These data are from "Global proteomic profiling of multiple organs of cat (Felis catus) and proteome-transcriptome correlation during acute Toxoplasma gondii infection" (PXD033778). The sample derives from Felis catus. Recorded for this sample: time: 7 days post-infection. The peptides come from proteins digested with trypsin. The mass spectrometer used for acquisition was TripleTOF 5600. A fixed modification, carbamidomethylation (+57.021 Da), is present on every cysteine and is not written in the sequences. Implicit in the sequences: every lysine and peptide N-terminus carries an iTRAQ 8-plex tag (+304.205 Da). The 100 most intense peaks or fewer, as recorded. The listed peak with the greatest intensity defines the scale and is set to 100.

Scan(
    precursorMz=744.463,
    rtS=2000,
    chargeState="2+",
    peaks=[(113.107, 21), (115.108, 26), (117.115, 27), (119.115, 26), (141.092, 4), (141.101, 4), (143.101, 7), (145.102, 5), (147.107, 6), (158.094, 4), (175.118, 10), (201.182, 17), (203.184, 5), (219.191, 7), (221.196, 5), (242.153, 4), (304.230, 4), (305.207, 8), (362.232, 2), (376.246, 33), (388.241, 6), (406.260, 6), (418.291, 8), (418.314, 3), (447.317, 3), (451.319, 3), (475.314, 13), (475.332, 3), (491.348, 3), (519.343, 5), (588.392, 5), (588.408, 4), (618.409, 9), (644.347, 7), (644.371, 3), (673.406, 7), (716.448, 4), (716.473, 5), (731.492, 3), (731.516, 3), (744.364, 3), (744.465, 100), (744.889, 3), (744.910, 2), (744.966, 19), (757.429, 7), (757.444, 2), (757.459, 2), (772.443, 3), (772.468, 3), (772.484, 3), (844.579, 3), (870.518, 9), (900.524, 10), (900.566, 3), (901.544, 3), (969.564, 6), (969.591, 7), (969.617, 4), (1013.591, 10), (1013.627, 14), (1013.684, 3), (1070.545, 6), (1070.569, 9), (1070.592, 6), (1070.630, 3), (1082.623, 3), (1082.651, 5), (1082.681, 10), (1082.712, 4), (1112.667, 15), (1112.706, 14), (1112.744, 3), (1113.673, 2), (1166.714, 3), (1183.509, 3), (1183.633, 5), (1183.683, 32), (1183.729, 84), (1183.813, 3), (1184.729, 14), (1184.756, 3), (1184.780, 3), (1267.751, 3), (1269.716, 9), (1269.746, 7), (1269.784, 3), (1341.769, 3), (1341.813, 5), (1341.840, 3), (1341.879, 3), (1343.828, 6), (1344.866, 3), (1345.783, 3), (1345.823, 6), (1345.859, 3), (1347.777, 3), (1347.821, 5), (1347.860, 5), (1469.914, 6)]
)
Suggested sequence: TLVLIGAQGVGR (high)
Mods: only the fixed ones; Theoretical neutral mass: 1486.9138 Da; Matched intensity: 35%; Cleavages seen: 6 of 11; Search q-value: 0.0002; Precursor neutral mass: 1486.911 Da
Peak assignments:
* 175.118 = y1
* 644.347 = y7
* 757.429 = y8
* 870.518 = y9
* 969.591 = y10
* 406.260 = b1
* 519.343 = b2
* 618.409 = b3
* 731.492 = b4
* 844.579 = b5
* 158.094 = y1-NH3
* 1082.681 = b8-H2O
* 491.348 = a2
* 744.465 = precursor++
* 113.107 = tag reporter
* 115.108 = tag reporter
* 117.115 = tag reporter
* 119.115 = tag reporter
* 744.966 = precursor++ isotope